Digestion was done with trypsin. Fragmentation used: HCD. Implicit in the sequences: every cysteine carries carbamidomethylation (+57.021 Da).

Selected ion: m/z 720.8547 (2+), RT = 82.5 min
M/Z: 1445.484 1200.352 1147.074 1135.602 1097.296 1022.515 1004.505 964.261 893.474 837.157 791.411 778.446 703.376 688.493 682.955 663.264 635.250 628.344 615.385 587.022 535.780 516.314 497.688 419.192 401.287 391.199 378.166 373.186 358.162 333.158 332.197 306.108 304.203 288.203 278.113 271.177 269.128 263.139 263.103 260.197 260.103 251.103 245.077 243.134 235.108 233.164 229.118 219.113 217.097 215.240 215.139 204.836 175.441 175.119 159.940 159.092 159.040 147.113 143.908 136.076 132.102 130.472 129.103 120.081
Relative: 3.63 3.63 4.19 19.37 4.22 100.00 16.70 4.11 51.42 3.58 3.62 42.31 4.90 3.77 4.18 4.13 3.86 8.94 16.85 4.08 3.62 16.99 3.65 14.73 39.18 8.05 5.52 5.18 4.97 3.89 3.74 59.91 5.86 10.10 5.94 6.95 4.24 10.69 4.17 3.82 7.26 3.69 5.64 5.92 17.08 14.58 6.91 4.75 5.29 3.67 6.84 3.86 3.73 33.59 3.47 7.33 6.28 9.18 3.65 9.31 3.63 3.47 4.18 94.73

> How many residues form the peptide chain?
11 residues in total.

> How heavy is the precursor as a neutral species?
The value is 1439.695 Da, the product of (m/z − 1.00728) and 2.

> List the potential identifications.
(carb)-DFIEDYVDILR (0.99)

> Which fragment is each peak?
m/z 120.081: Imm-F
m/z 136.076: Imm-Y
m/z 159.040: b1
m/z 175.119: y1
m/z 215.139: IE-CO internal
m/z 229.118: DI internal
m/z 243.134: IE internal
m/z 245.077: ED internal
m/z 263.139: YV internal
m/z 271.177: y2-NH3
m/z 278.113: a2
m/z 288.203: y2
m/z 306.108: b2
m/z 358.162: IED internal
m/z 378.166: DYV internal
m/z 391.199: a3
m/z 401.287: y3
m/z 419.192: b3
m/z 516.314: y4
m/z 615.385: y5
m/z 663.264: b5
m/z 778.446: y6
m/z 893.474: y7
m/z 1004.505: y8-H2O
m/z 1022.515: y8
m/z 1135.602: y9

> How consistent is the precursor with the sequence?
Since the calculated m/z is 720.8539, the error works out to +1.1 ppm.

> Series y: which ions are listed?
y1, y2, y3, y4, y5, y6, y7, y8 and y9.

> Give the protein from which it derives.
Bromodomain adjacent to zinc finger domain protein 1A (BAZ1A, Q9NRL2), residues 632 to 642.

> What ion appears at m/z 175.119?
At m/z 175.119: y1, corresponding to the last residue (R), charge 1+.